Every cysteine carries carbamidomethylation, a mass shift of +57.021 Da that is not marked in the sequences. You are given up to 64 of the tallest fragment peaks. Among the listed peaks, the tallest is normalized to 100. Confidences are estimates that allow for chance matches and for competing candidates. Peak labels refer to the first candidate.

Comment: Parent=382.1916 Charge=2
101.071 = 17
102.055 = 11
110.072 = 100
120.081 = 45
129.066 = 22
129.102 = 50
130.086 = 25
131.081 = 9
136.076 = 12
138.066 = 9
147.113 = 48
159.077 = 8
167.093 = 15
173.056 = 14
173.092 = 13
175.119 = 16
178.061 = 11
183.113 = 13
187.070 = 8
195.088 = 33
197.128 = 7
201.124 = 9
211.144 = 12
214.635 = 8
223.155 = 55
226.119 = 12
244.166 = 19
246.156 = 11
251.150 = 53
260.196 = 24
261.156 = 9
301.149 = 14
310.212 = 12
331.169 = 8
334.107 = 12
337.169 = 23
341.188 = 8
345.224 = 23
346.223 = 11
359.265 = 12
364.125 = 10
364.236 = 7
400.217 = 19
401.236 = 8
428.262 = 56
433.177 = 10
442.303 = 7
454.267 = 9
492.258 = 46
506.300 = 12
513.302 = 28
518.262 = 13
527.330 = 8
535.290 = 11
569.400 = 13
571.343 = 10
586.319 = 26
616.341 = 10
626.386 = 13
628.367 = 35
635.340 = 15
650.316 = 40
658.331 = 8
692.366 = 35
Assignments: 175.119 y1; 246.156 y2; 345.224 y3; 492.258 y4; 173.056 b2; 428.262 y4-CH4SO; 527.330 y5-CH4SO
Best candidate: DGVM[+15.9949]VAR (confidence 85%); else anything else (confidence 15%)
Modifications: oxidation on M4; Monoisotopic mass: 762.3694 Da; Mass error: -1.0 ppm; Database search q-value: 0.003; Stretches of unproven order: D1-G2

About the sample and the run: Protein cleavage by trypsin. Precursors were fragmented using HCD.